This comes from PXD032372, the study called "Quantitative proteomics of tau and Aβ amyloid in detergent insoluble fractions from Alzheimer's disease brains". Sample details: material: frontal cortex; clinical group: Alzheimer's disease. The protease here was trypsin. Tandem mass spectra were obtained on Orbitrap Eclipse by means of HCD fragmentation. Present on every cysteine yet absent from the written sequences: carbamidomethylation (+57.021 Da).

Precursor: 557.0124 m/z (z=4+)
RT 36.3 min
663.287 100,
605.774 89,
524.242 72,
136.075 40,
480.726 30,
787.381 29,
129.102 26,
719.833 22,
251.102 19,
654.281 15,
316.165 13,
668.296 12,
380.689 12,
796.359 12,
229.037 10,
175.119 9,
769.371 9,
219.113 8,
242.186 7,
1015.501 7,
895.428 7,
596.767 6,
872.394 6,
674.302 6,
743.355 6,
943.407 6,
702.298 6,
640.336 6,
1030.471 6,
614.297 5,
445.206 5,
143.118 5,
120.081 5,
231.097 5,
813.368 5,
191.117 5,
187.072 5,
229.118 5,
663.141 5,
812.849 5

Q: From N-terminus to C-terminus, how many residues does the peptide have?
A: It contains 19 residues.

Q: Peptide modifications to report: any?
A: The answer is no.

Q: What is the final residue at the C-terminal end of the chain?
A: Arginine, symbol R.

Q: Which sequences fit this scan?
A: LKTEEGEIDYSAEEGENRR (0.98)

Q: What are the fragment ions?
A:
- y11(2+), 663.287
- y10(2+), 605.774
- y9(2+), 524.242
- imm. Y, 136.075
- y8(2+), 480.726
- b7, 787.381
- y12(2+), 719.833
- YS internal, 251.102
- y11-H2O(2+), 654.281
- y5(2+), 316.165
- y6(2+), 380.689
- y1, 175.119
- b7-H2O, 769.371
- b2, 242.186
- b9, 1015.501
- y10-H2O(2+), 596.767
- y7-NH3, 872.394
- y6-NH3, 743.355
- y8-NH3, 943.407
- b6-H2O, 640.336
- y5-NH3, 614.297
- y7(2+), 445.206
- TE internal, 231.097
- EG internal, 187.072
- ID internal, 229.118
- y14(2+), 812.849

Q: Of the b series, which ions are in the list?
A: b2, b7 and b9.